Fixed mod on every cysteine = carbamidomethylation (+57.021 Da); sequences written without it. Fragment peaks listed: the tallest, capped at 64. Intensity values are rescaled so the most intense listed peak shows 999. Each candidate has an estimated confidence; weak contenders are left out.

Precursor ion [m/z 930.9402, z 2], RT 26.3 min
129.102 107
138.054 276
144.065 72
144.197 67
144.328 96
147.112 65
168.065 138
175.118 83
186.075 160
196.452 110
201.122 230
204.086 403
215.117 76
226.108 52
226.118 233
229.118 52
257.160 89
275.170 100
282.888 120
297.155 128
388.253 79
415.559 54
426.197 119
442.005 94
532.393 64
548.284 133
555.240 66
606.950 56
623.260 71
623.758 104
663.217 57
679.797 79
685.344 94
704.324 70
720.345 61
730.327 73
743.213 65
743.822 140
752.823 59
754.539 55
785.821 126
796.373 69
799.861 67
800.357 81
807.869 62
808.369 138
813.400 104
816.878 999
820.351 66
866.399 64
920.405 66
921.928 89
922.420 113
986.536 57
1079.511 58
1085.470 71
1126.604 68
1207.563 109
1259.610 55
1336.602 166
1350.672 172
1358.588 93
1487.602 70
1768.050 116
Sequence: DIPQAEEHQQHCLQK (0.99)
PTMs: only the fixed ones | Calculated mass: 1859.8584 Da | Protein: Sorting nexin (SNX5, A0A671YP77) | Position in protein: 336-350 | Protein's organism: Sparus aurata | Order not shown by the fragments: D1-I2, P3-Q4, E7-H8
Labelled peaks:
129.102,y1-H2O
147.112,y1
201.122,a2
229.118,b2
257.160,y2-H2O
275.170,y2
297.155,internal PQA
388.253,y3
426.197,internal PQAE
548.284,y4
555.240,internal PQAEE
685.344,y5
704.324,y11(2+)
796.373,y6-NH3
807.869,y13-H2O(2+)
808.369,y13-NH3(2+)
813.400,y6
816.878,y13(2+)
920.405,b8
921.928,p-H2O(2+)
922.420,p-NH3(2+)
1207.563,y9
1336.602,y10

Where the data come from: Taxonomy: Sparus aurata. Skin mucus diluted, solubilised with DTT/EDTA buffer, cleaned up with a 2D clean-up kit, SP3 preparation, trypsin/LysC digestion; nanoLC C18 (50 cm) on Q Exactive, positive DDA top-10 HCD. Sample details: material: skin mucus; treatment: hypoxia. The sample was digested using trypsin. The spectra were recorded on Q Exactive.